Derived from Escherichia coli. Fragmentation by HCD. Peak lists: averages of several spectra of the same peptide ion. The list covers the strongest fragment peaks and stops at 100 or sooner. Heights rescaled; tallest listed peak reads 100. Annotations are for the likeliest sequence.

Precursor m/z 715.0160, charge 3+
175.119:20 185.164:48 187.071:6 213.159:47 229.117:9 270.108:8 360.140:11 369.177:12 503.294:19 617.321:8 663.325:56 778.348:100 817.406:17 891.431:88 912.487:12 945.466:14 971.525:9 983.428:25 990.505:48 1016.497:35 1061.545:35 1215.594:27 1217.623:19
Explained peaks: 778.35 y7+, 891.43 y8+, 663.33 y6+, 990.51 y9+, 185.16 internal VI-CO, 213.16 internal VI, 1061.55 y10+, 983.43 b10+, 175.12 y1+, 503.29 y5+, 1217.62 y12+, 369.18 internal PAEA, 229.12 internal ID, 187.07 b2+
Suggested sequence: EGEPAEAEIGVAVIDC(cam)GGTLR
Reliability: almost certain
Formula: C89H147N25O34S
Backbone bonds with an ion: 10 of 20
From protein: PTS system glucitol/sorbitol-specific EIIB component (srlE, P56580)
Taxon: Escherichia coli
Stretches of unproven order: E1-G2, E3-I9, G17-L20